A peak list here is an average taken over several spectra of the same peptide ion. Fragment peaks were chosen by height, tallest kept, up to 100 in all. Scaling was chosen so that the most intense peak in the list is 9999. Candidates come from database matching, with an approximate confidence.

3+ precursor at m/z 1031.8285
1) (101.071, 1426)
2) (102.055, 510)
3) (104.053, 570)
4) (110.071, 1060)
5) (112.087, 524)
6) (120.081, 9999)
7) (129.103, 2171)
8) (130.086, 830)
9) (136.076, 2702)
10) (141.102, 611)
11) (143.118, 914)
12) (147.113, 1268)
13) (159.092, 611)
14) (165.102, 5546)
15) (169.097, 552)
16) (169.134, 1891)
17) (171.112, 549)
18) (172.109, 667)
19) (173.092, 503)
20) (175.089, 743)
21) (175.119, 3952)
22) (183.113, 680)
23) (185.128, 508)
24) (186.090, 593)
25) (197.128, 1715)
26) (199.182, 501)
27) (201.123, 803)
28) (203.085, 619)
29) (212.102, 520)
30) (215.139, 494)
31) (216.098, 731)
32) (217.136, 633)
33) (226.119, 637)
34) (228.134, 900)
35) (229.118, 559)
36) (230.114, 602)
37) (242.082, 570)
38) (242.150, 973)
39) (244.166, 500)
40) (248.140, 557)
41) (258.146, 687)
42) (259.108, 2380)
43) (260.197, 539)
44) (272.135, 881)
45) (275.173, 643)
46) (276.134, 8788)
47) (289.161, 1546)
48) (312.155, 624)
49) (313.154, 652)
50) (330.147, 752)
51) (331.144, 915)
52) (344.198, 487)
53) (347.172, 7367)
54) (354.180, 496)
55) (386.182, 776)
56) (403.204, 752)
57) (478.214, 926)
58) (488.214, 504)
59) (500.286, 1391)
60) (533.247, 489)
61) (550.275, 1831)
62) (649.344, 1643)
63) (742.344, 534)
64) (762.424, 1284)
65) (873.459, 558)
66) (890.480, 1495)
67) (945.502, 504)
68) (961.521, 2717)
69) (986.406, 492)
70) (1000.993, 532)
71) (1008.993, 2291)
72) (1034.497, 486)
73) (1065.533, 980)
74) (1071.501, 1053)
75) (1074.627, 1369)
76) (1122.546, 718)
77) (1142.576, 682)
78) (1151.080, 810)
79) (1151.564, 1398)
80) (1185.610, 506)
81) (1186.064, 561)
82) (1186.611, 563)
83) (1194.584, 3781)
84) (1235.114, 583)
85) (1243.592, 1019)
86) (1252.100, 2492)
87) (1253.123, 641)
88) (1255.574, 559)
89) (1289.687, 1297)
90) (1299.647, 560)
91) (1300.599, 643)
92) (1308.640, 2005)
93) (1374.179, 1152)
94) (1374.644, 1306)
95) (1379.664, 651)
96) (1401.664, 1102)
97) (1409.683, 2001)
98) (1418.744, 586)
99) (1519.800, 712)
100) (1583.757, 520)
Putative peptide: FQAMIDSGNIPSQYTESQLAQLVFNNR, carrying a sodium ion in place of a proton (+21.982 Da) at an undetermined site - secure, 99%
Source protein: Peptide transporter CstA (cstA, P15078) | Residues: 617-643
Fragment annotation: 175.119 (y1) | 289.161 (y2) | 403.204 (y3) | 550.275 (y4) | 649.344 (y5) | 762.424 (y6) | 890.480 (y7) | 961.521 (y8) | 1289.687 (y11) | 1008.993 (y17++) | 1065.533 (y18++) | 1122.546 (y19++) | 1151.080 (y20++) | 1194.584 (y21++) | 1252.100 (y22++) | 1308.640 (y23++) | 1374.179 (y24++) | 1409.683 (y25++) | 276.134 (b2) | 347.172 (b3) | 478.214 (b4) | 272.135 (y2-NH3) | 386.182 (y3-NH3) | 533.247 (y4-NH3) | 873.459 (y7-NH3) | 1186.064 (y21-NH3++) | 1299.647 (y23-H2O++) | 259.108 (b2-NH3) | 330.147 (b3-NH3) | 1243.592 (b12-H2O) | 248.140 (a2) | 175.089 (int(AM-CO)) | 185.128 (int(LA)) | 201.123 (int(ID-CO)) | 203.085 (int(AM)) | 216.098 (int(SQ)) | 228.134 (int(NI)) | 229.118 (int(ID)) | 242.150 (int(QL)) | 313.154 (int(PSQ)) | 331.144 (int(QAM)) | 101.071 (imm. Q) | 104.053 (imm. M) | 112.087 (imm. R-NH3) | 120.081 (imm. F) | 136.076 (imm. Y) | 1151.564 (y20++ M+1)

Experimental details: The sample derives from Escherichia coli. The peptide ions were fragmented by HCD.